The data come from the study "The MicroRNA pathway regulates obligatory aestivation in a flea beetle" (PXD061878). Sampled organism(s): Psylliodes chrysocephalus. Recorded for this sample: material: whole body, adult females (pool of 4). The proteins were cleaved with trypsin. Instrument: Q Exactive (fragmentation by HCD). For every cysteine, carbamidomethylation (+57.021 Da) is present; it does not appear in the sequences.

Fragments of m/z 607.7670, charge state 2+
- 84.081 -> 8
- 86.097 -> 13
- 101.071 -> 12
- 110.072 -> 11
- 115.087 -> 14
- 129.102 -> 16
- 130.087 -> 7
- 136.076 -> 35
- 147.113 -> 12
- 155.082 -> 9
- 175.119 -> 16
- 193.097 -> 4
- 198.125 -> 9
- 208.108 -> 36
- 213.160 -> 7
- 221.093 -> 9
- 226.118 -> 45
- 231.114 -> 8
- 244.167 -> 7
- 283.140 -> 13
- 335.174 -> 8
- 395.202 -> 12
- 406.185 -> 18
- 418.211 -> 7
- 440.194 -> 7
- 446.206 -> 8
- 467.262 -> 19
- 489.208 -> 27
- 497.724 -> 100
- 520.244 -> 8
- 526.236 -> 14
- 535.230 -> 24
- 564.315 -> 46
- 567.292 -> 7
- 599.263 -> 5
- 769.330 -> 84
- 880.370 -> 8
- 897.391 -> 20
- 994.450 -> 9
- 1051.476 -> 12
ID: YGPQYAEACR
Reliability: 99%
Calculated mass: 1213.5186 Da | Bonds covered: 7 of 9 | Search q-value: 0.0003 | Protein: IST1 homolog (PSYICH_LOCUS7386, A0A9P0GAC5) | Location: 128-137 | Organism: Psylliodes chrysocephalus | Precursor neutral mass: 1213.519 Da
Labelled peaks: y8^2+ at 497.724; y6 at 769.330; int(PQ) at 226.118; imm Y at 136.076; y8-NH3^2+ at 489.208; y4 at 535.230; y7 at 897.391; y3 at 406.185; y1 at 175.119; y9^2+ at 526.236; int(GPQ) at 283.140; imm Q at 101.071; y9 at 1051.476; int(PQ-CO) at 198.125; int(GP) at 155.082; b2 at 221.093; y8 at 994.450; b4 at 446.206; y7-H2O^2+ at 440.194; a4 at 418.211; precursor-NH3^2+ at 599.263; a2 at 193.097